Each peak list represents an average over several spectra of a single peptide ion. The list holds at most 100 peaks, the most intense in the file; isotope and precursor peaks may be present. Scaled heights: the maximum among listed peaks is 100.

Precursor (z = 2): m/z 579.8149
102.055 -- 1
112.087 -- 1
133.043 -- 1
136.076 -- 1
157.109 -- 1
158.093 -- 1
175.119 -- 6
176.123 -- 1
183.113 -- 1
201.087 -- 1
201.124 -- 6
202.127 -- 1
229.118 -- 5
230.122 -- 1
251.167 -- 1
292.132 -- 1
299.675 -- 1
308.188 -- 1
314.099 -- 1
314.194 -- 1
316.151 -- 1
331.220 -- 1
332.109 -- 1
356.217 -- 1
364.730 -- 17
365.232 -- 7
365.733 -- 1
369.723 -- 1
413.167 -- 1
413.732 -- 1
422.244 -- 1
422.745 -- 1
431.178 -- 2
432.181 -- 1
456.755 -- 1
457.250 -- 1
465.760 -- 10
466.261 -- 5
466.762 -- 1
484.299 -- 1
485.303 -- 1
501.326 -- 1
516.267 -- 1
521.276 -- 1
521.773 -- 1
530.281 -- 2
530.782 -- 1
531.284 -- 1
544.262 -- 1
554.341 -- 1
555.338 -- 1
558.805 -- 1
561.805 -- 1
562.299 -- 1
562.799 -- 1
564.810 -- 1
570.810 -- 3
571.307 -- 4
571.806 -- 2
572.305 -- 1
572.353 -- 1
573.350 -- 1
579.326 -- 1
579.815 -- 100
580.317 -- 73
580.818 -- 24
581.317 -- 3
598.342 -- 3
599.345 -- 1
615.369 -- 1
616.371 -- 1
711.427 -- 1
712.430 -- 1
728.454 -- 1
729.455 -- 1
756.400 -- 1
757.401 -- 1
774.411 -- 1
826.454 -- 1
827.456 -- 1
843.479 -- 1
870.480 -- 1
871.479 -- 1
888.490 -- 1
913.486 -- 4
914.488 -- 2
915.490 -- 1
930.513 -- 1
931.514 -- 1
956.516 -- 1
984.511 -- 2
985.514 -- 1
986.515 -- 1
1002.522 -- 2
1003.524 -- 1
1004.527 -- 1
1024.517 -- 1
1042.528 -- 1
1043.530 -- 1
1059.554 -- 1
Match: VESDINGLRR
Posterior probability: 99%
Modified residues: none
Chemical formula: C47H83N17O17
Fragment ions: y1 at 175.119, y2 at 331.220, y4 at 501.326, y5 at 615.369, y5++ at 308.188, y6 at 728.454, y6++ at 364.730, y7 at 843.479, y7++ at 422.244, y8 at 930.513, y8++ at 465.760, y9 at 1059.554, y9++ at 530.281, b2 at 229.118, b3 at 316.151, b4 at 431.178, b5 at 544.262, b9 at 984.511, y1-H2O at 157.109, y1-NH3 at 158.093, y2-NH3 at 314.194, y4-NH3 at 484.299, y5-NH3 at 598.342, y5-NH3++ at 299.675, y6-NH3 at 711.427, y6-NH3++ at 356.217, y7-NH3 at 826.454, y7-NH3++ at 413.732, y8-NH3 at 913.486, y8-H2O++ at 456.755, y8-NH3++ at 457.250, y9-NH3 at 1042.528, y9-H2O++ at 521.276, y9-NH3++ at 521.773, b4-H2O at 413.167, a2 at 201.124, a5 at 516.267, a9 at 956.516, precursor-H2O++ at 570.810, precursor-NH3++ at 571.307, precursor++ at 579.815, internal ESD-H2O at 314.099, internal ESD at 332.109, immonium E at 102.055, immonium R-NH3 at 112.087, y1 iso1 at 176.123, a2 iso1 at 202.127, b2 iso1 at 230.122, y6++ iso1 at 365.232, y6++ iso2 at 365.733, y7++ iso1 at 422.745, b4 iso1 at 432.181, y8++ iso1 at 466.261, y8++ iso2 at 466.762, y4-NH3 iso1 at 485.303, y9++ iso1 at 530.782, y9++ iso2 at 531.284, precursor-NH3++ iso1 at 571.806, precursor-NH3++ iso2 at 572.305, precursor++ iso1 at 580.317, precursor++ iso2 at 580.818, precursor++ iso3 at 581.317, y5-NH3 iso1 at 599.345, y5 iso1 at 616.371, y6-NH3 iso1 at 712.430, y6 iso1 at 729.455, y7-NH3 iso1 at 827.456, y8-NH3 iso1 at 914.488, y8-NH3 iso2 at 915.490, y8 iso1 at 931.514, b9 iso1 at 985.514, b9 iso2 at 986.515, y9-NH3 iso1 at 1043.530

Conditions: The sample comes from Homo sapiens. These are HCD spectra.